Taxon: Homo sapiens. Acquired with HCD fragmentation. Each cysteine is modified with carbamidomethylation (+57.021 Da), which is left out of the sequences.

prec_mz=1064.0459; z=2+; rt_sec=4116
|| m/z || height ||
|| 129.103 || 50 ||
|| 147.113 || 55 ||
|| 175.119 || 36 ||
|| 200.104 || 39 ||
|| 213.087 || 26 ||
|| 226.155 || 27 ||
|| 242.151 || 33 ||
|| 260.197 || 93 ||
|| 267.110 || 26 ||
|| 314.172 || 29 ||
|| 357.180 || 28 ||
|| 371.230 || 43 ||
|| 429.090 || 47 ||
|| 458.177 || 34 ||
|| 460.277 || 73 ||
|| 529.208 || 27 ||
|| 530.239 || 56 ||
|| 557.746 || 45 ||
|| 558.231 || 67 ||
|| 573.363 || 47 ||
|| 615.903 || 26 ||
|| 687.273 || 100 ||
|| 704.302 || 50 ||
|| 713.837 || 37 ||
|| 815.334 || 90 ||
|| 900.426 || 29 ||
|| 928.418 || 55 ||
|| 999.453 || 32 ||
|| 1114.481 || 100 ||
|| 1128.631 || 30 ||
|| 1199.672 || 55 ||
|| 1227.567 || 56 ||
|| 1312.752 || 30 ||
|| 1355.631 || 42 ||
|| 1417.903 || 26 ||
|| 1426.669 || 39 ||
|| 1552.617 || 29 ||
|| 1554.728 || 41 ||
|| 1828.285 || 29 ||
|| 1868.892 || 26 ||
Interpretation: ASDFHEQIADLQAQIAELK [99%]
Calculated mass: 2126.0644 Da | Bonds covered: 13 of 18 | Residues whose order the peaks leave open: A1-H5, A16-E17
Fragment assignments:
m/z 129.103: y1-H2O
m/z 147.113: y1
m/z 200.104: internal QA
m/z 242.151: internal QI
m/z 260.197: y2
m/z 267.110: internal HE
m/z 314.172: internal IAE
m/z 357.180: internal DLQ
m/z 371.230: y3-H2O
m/z 460.277: y4
m/z 529.208: internal DFHE
m/z 530.239: a5
m/z 557.746: b10^2
m/z 558.231: b5
m/z 573.363: y5
m/z 687.273: b6
m/z 713.837: b13^2
m/z 815.334: b7
m/z 900.426: a8
m/z 928.418: b8
m/z 999.453: b9
m/z 1114.481: b10
m/z 1128.631: y10
m/z 1199.672: y11
m/z 1227.567: b11
m/z 1312.752: y12
m/z 1355.631: b12
m/z 1426.669: b13
m/z 1554.728: b14